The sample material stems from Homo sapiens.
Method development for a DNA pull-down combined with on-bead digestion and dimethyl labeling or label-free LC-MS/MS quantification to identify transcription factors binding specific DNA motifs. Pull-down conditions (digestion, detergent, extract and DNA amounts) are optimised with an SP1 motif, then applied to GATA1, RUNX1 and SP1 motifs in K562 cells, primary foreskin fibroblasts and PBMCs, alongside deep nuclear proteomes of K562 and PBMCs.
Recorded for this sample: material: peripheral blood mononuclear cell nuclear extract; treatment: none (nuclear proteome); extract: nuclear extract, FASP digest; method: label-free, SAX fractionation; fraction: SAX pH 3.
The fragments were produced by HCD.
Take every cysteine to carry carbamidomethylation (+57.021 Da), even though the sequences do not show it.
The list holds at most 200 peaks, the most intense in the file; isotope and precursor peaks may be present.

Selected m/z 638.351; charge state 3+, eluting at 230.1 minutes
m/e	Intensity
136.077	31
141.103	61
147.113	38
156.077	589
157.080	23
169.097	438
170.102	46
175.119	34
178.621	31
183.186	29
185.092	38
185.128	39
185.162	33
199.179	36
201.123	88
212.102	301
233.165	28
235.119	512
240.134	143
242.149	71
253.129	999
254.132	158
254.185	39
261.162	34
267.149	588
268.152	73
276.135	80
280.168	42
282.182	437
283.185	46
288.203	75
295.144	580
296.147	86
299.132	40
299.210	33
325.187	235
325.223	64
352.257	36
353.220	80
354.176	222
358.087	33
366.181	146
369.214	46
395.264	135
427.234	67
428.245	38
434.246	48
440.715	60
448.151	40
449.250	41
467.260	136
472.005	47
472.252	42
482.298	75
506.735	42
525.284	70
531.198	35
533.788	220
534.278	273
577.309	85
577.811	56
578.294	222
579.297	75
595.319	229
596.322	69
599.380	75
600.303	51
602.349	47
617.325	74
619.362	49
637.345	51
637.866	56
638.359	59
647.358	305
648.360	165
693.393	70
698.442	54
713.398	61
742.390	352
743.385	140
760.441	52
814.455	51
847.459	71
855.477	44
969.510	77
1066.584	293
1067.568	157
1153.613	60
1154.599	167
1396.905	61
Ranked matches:
1. FFAPAILSPNLFQLTPH, 99%
Monoisotopic mass: 1912.0247 Da; Matched intensity: 82%; Bonds covered: 14 of 16; Source protein: Ras GTPase-activating protein 3 (RASA3, Q14644); Organism: Homo sapiens
Labelled peaks: 141.103 AP-CO internal, 156.077 y1, 157.080 y1 iso1, 169.097 AP internal, 170.102 AP internal iso1, 185.092 SP internal, 185.128 AI internal, 201.123 LS internal, 212.102 PN internal, 233.165 LF-CO internal, 235.119 y2-H2O, 240.134 APA internal, 242.149 QL internal, 253.129 y2, 254.132 y2 iso1, 261.162 LF internal, 267.149 a2, 268.152 a2 iso1, 276.135 FQ internal, 282.182 PAI internal, 283.185 PAI internal iso1, 295.144 b2, 296.147 b2 iso1, 325.187 PNL internal, 353.220 APAI internal, 354.176 y3, 366.181 b3, 395.264 PAIL internal, 428.245 y7²⁺, 449.250 y4-H2O, 467.260 y4, 472.252 PNLF internal, 482.298 PAILS internal, 525.284 y9-NH3²⁺, 533.788 y9²⁺, 534.278 b5, 577.309 y10²⁺, 577.811 y10²⁺ iso1, 578.294 y5-NH3, 579.297 y5-NH3 iso1, 595.319 y5, 596.322 y5 iso1, 619.362 a6, 647.358 b6, 648.360 b6 iso1, 713.398 PNLFQL internal, 742.390 y6, 760.441 b7, 847.459 b8, 855.477 y7, 969.510 y8, 1066.584 y9, 1153.613 y10